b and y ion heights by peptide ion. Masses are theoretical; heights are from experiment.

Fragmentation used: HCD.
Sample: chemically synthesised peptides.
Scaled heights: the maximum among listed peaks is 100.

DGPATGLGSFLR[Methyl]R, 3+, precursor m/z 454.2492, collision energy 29
173.056  4 b2; 175.119  6 y1;
270.108  7 b3; 375.224  5 y6²⁺;
431.767  6 y7²⁺; 460.277  54 y8²⁺;
510.801  100 y9²⁺; 546.320  85 y10²⁺;
594.846  35 y11²⁺; 623.357  3 y12²⁺

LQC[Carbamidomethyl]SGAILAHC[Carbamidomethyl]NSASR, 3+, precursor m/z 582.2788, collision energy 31
175.119  3 y1; 242.150  40 b2;
402.181  3 b3; 416.180  12 y7²⁺;
451.698  8 y8²⁺; 489.213  8 b4;
508.241  14 y9²⁺; 534.263  6 y5;
564.783  13 y10²⁺; 600.301  3 y11²⁺;
628.812  15 y12²⁺; 672.328  35 y13²⁺;
694.294  20 y6; 706.824  3 b13²⁺;
730.355  2 b7; 752.343  100 y14²⁺;
816.372  2 y15²⁺; 831.353  26 y7;
902.390  35 y8; 1015.474  31 y9;
1128.558  7 y10

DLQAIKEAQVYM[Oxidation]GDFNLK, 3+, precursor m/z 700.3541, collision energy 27
147.113  16 y1; 229.118  38 b2;
260.197  8 y2; 261.158  2 y4²⁺;
357.177  35 b3; 374.240  9 y3;
399.721  1 b7²⁺; 420.700  12 y7²⁺;
428.214  48 b4; 435.240  10 b8²⁺;
499.269  24 b9²⁺; 502.231  69 y8²⁺;
521.308  22 y4; 541.298  24 b5;
548.803  17 b10²⁺; 551.766  13 y9²⁺;
615.795  4 y10²⁺; 630.335  3 b11²⁺;
636.335  9 y5; 669.393  9 b6;
693.357  95 y6; 779.882  31 y13²⁺;
798.436  13 b7; 836.424  32 y14²⁺;
840.392  98 y7; 863.411  7 b15²⁺;
869.473  22 b8; 871.943  71 y15²⁺;
935.972  34 y16²⁺; 976.975  1 b17²⁺;
997.531  67 b9; 1003.455  100 y8;
1096.600  35 b10; 1102.524  26 y9;
1230.582  4 y10; 1259.663  4 b11;
1301.620  6 y11; 1430.662  5 y12

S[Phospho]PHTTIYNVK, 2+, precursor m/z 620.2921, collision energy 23
147.113  8 y1; 246.181  3 y2;
360.224  3 y3; 402.117  5 b3;
488.267  100 y8²⁺; 503.165  3 b4;
523.287  5 y4; 536.793  82 y9²⁺;
636.372  2 y5; 717.297  2 b6;
737.419  9 y6; 838.467  34 y7;
975.526  4 y8; 994.403  6 b8;
1093.471  4 b9

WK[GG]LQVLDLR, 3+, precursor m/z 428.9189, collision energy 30
175.119  11 y1; 258.661  5 y4²⁺;
271.658  6 b3²⁺; 288.203  100 y2;
335.687  3 b4²⁺; 385.221  1 b5²⁺;
403.230  60 y3; 429.224  10 b2;
516.314  50 y4; 542.309  11 b3;
549.835  1 y8²⁺; 615.382  24 y5;
670.367  15 b4; 743.441  4 y6;
769.436  9 b5; 856.525  3 y7